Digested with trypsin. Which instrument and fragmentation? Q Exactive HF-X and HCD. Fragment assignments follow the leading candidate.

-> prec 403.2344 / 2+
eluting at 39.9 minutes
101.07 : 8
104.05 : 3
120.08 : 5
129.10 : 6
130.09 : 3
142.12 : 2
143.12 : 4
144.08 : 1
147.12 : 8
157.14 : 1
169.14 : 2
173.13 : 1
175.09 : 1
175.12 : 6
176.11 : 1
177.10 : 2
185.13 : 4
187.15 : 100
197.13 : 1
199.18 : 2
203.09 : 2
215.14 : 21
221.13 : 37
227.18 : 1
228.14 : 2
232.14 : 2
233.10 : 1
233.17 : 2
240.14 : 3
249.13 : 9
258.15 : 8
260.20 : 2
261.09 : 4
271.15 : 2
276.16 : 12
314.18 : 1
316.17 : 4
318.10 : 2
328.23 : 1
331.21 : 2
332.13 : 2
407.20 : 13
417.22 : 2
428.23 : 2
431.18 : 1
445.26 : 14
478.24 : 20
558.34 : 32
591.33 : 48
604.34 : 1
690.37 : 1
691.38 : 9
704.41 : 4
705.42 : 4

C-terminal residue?
Lysine, symbol K.

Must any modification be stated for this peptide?
Negative.

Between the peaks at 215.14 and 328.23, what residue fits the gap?
It works out to 113.09, which fits leucine or isoleucine (L/I) (residue mass 113.08).

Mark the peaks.
147.12  y1 +K
276.16  y2 +E
407.20  y3 +M
478.24  y4 +A
591.33  y5 +L
704.41  y6 +L
215.14  b2 +TL
328.23  b3 +L
129.10  y1-H2O
130.09  y1-NH3
258.15  y2-H2O
197.13  b2-H2O
187.15  a2
157.14  internal LA-CO
175.09  internal AM-CO
185.13  internal LA
199.18  internal LL-CO
203.09  internal AM
227.18  internal LL
233.10  internal ME-CO
261.09  internal ME
316.17  internal LAM
332.13  internal AME
104.05  Imm-M

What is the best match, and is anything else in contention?
TLLAMEK (99%)

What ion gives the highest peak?
The ion a2 accounts for m/z 187.15: the first 2 residues (TL), charge 1+, minus CO.

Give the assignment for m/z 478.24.
The identity of the m/z 478.24 peak is y4: the last 4 residues (AMEK), charge 1+.

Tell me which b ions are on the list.
b2 and b3.

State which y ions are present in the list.
y1, y2, y3, y4, y5 and y6.